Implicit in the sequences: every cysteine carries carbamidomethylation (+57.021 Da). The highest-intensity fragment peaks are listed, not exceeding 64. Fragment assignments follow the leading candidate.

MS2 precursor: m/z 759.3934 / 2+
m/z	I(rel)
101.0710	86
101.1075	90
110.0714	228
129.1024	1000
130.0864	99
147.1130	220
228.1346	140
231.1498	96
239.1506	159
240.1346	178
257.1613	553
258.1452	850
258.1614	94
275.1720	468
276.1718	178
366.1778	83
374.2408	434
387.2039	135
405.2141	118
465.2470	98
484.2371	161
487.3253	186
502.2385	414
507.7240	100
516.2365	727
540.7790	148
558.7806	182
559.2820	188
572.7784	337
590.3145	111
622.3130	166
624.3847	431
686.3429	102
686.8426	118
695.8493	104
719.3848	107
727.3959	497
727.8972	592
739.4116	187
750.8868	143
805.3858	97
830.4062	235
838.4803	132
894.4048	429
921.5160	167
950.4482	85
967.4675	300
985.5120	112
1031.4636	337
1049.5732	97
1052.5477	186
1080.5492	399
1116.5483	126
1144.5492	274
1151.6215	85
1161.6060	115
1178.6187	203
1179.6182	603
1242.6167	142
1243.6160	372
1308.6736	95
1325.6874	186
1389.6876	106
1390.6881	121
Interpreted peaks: 147.1130 = y1+ +K | 275.1720 = y2+ +Q | 374.2408 = y3+ +V | 487.3253 = y4+ +L | 624.3847 = y5+ +H | 739.4116 = y6+ +D | 838.4803 = y7+ +V | 985.5120 = y8+ +M[+15.9949] | 1242.6167 = y10+ +EQ | 1389.6876 = y11+ +F | 276.1718 = b2+ +KF | 405.2141 = b3+ +E | 894.4048 = b7+ | 1031.4636 = b8+ +H | 516.2365 = b8++ | 1144.5492 = b9+ +L | 572.7784 = b9++ | 1243.6160 = b10+ +V | 622.3130 = b10++ | 686.3429 = b11++ +Q | 129.1024 = y1-H2O+ | 130.0864 = y1-NH3+ | 257.1613 = y2-H2O+ | 258.1452 = y2-NH3+ | 921.5160 = y8-CH4SO+ | 1049.5732 = y9-CH4SO+ | 1178.6187 = y10-CH4SO+ | 1325.6874 = y11-CH4SO+ | 258.1614 = b2-H2O+ | 387.2039 = b3-H2O+ | 830.4062 = b7-CH4SO+ | 967.4675 = b8-CH4SO+ | 507.7240 = b8-NH3++ | 1080.5492 = b9-CH4SO+ | 1179.6182 = b10-CH4SO+ | 101.1075 = a1+ | 1116.5483 = a9+ | 727.3959 = p-CH4SO++ | 750.8868 = p-NH3++ | 228.1346 = int VQ | 366.1778 = int DHL | 465.2470 = int VDHL | 101.0710 = imm. Q | 110.0714 = imm. H | 686.8426 = b11++ M+1 | 727.8972 = p-CH4SO++ M+1 | 1390.6881 = y11+ M+1
Peptide call: KFEQM[+15.9949]VDHLVQK
Match probability: 99%
Modified residues: oxidation on M5
Chemical formula: C67H108N18O20S
Error: +1.0 ppm
Precursor neutral mass: 1516.772 Da
Order not shown by the fragments: none

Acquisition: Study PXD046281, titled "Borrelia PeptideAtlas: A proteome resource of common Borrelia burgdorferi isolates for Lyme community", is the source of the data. Sampled organism(s): Borreliella burgdorferi. Sample conditions: run type: fraction series; strain: B31-5A4; extract: total proteome, high pH reversed-phase fractionation; fraction: fraction 6.